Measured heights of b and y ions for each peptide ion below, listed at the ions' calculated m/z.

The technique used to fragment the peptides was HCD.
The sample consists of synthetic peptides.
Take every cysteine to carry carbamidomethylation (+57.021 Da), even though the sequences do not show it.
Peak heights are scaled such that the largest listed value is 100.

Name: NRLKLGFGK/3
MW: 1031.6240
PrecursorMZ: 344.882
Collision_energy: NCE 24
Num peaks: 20
147.113 9 y1
204.134 25 y2
256.669 4 b4++
261.158 20 y5++
271.151 19 b2
313.211 47 b5++
325.205 4 y6++
341.722 7 b6++
351.203 19 y3
381.747 2 y7++
384.235 21 b3
408.224 100 y4
415.256 3 b7++
443.767 9 b8++
459.798 3 y8++
512.330 73 b4
521.308 47 y5
625.414 2 b5
649.403 2 y6
682.436 3 b6

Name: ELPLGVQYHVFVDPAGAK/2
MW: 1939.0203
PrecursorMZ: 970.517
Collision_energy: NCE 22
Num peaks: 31
147.113 2 y1
218.150 1 y2
243.134 1 b2
275.171 2 y3
340.187 2 b3
443.261 55 y5
510.292 2 b5
558.288 8 y6
609.361 7 b6
657.357 3 y7
666.341 2 y12++
715.875 2 y13++
737.419 3 b7
744.386 9 y14++
804.425 11 y8
849.454 100 y16++
897.465 2 b17++
900.483 4 b8
903.493 5 y9
905.996 5 y17++
1037.542 4 b9
1040.552 7 y10
1136.610 7 b10
1203.616 7 y11
1283.678 2 b11
1331.674 11 y12
1382.747 4 b12
1430.743 1 y13
1487.764 3 y14
1497.774 24 b13
1697.901 2 y16

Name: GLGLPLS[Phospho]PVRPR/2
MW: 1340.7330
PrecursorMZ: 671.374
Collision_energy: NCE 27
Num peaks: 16
171.113 8 b2
175.119 7 y1
228.134 40 b3
272.172 100 y2
341.218 16 b4
396.200 3 y6++
428.273 13 y3
438.271 4 b5
501.268 77 y8++
557.810 10 y9++
586.321 25 y10++
624.394 50 y5
642.863 8 y11++
791.392 7 y6
1001.529 67 y8
1070.576 56 b10

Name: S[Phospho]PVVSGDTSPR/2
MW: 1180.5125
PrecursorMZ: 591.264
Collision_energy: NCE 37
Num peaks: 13
175.119 9 y1
265.058 4 b2
272.172 7 y2
359.204 3 y3
364.127 25 b3
460.251 42 y4
463.195 1 b4
575.278 3 y5
632.300 16 y6
719.332 76 y7
818.400 100 y8
917.469 13 y9
1014.521 1 y10

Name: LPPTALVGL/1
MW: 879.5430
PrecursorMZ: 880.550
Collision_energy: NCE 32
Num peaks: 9
211.144 27 b2
308.197 5 b3
409.245 7 b4
480.282 100 b5
593.366 67 b6
670.413 8 y7
692.434 68 b7
749.456 17 b8
767.466 72 y8

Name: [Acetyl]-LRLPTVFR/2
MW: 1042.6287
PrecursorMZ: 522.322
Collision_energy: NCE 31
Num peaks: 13
175.119 77 y1
310.182 16 y5++
312.203 49 b2
322.187 5 y2
366.724 5 y6++
425.287 14 b3
444.774 10 y7++
619.356 100 y5
623.388 18 b5
722.456 55 b6
732.440 52 y6
869.524 41 b7
888.541 4 y7

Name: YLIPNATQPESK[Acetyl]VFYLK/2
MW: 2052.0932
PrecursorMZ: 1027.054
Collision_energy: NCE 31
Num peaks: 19
147.113 5 y1
260.197 8 y2
277.155 58 b2
390.239 2 b3
423.260 8 y3
570.329 14 y4
576.819 2 y9++
669.397 7 y5
832.438 30 y14++
839.503 2 y6
888.980 6 y15++
926.535 9 y7
1055.577 2 y8
1152.630 100 y9
1280.688 9 y10
1381.736 18 y11
1452.773 8 y12
1566.816 5 y13
1663.869 28 y14

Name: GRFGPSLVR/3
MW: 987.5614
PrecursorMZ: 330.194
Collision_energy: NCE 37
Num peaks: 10
175.119 89 y1
214.130 52 b2
274.187 61 y2
361.198 19 b3
387.271 37 y3
418.220 100 b4
474.303 65 y4
515.273 1 b5
571.356 3 y5
602.305 6 b6

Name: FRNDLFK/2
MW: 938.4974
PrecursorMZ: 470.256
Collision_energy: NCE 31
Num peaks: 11
147.113 52 y1
267.127 11 b4++
294.181 26 y2
304.177 4 b2
323.669 2 b5++
407.265 10 y3
418.220 2 b3
533.247 100 b4
636.335 3 y5
646.331 74 b5
793.399 41 b6

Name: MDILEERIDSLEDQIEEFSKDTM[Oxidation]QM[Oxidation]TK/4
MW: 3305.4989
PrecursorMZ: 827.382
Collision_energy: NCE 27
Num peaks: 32
147.113 2 y1
247.075 62 b2
360.159 36 b3
473.243 6 b4
558.274 8 b9++
601.790 6 b10++
602.285 6 b5
624.784 6 y10++
689.305 10 y11++
702.319 2 y17+++
722.853 6 b12++
731.328 2 b6
753.826 30 y12++
771.338 3 y6
780.367 3 b13++
810.368 22 y13++
859.400 6 y21+++
874.398 10 y14++
886.365 3 y7
902.414 24 y22+++
931.911 21 y15++
945.428 78 y23+++
983.123 100 y24+++
996.432 32 y16++
1000.513 3 b8
1020.818 67 y25+++
1059.160 83 y26+++
1096.490 10 y18++
1115.540 5 b9
1154.004 8 y19++
1202.572 6 b10
1315.656 3 b11

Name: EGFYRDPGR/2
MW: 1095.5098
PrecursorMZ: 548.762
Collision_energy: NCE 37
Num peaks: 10
175.119 20 y1
187.071 3 b2
232.140 1 y2
329.193 100 y3
334.140 3 b3
444.220 2 y4
484.241 3 y8++
653.304 6 b5
768.331 43 b6
922.405 2 b8

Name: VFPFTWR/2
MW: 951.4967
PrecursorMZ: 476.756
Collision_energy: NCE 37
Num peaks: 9
175.119 22 y1
247.144 6 b2
353.687 23 y5++
361.198 8 y2
427.221 2 y6++
462.246 47 y3
609.314 75 y4
706.367 100 y5
853.436 2 y6

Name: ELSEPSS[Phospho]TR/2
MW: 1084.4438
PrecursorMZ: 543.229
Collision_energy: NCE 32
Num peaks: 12
175.119 21 y1
243.134 24 b2
276.167 22 y2
314.129 54 y5++
330.166 4 b3
443.165 5 y3
459.209 3 b4
530.197 4 y4
627.250 100 y5
643.293 8 b6
756.292 3 y6
843.324 41 y7